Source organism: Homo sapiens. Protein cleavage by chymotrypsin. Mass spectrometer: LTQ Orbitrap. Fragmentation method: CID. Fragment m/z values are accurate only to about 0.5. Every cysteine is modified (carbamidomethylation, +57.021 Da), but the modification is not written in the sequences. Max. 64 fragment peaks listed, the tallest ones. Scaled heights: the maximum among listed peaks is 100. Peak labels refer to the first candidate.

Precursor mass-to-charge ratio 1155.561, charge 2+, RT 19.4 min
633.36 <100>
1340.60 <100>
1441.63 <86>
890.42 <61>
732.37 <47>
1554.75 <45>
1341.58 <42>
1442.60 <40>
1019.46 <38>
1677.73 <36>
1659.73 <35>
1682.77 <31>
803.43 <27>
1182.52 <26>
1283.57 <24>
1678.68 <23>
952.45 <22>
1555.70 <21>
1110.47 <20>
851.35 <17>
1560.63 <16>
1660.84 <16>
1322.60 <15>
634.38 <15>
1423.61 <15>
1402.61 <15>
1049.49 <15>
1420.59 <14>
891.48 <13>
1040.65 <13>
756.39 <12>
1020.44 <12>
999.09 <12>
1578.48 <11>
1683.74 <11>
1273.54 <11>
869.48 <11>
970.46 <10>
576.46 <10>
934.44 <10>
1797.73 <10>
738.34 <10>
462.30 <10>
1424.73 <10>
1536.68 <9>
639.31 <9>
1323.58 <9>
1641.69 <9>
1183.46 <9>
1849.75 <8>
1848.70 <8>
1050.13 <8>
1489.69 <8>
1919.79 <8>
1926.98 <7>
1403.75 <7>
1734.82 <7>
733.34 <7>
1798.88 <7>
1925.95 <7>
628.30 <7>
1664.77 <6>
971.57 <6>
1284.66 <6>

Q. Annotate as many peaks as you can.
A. {"y4": 462.30, "y5 +N": 576.46, "y6 +G": 633.36, "y7 +V": 732.37, "y8 +A": 803.43, "y9 +S": 890.42, "y10 +E": 1019.46, "y11 +Y": 1182.52, "y12 +T": 1283.57, "y13 +G": 1340.60, "y14 +T": 1441.63, "y15 +L": 1554.75, "y17 +GA": 1682.77, "y18 +D": 1797.73, "y20 +GA": 1925.95, "y21++ +A": 999.09, "y22++ +T": 1049.49, "b7": 628.30, "b9 +GA": 756.39, "b10 +L": 869.48, "b11 +T": 970.46, "b15": 1420.59, "b18 +SAV": 1677.73, "b19 +G": 1734.82, "b21 +NA": 1919.79, "y13-H2O": 1322.60, "y14-H2O": 1423.61, "y15-H2O": 1536.68, "y17-H2O": 1664.77, "y22-H2O++": 1040.65, "b9-H2O": 738.34, "b10-H2O": 851.35, "b11-H2O": 952.45, "b13-H2O": 1110.47, "b14-H2O": 1273.54, "b15-H2O": 1402.61, "b16-H2O": 1489.69, "b18-H2O": 1659.73, "y6 M+1": 634.38, "y7 M+1": 733.34, "y9 M+1": 891.48, "b11 M+1": 971.57, "y10 M+1": 1020.44, "y11 M+1": 1183.46, "y12 M+1": 1284.66, "y13 M+1": 1341.58, "b15-H2O M+1": 1403.75, "y14-H2O M+1": 1424.73, "y14 M+1": 1442.60, "y15 M+1": 1555.70, "b18-H2O M+1": 1660.84, "b18 M+1": 1678.68, "y17 M+1": 1683.74, "y18 M+1": 1798.88, "y20 M+1": 1926.98}

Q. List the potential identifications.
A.
  IVTAGADGALTGTYESAVGNAESR: confident

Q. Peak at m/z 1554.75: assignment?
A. The ion observed at m/z 1554.75 is y15. It represents the last 15 residues (LTGTYESAVGNAESR), charge 1+.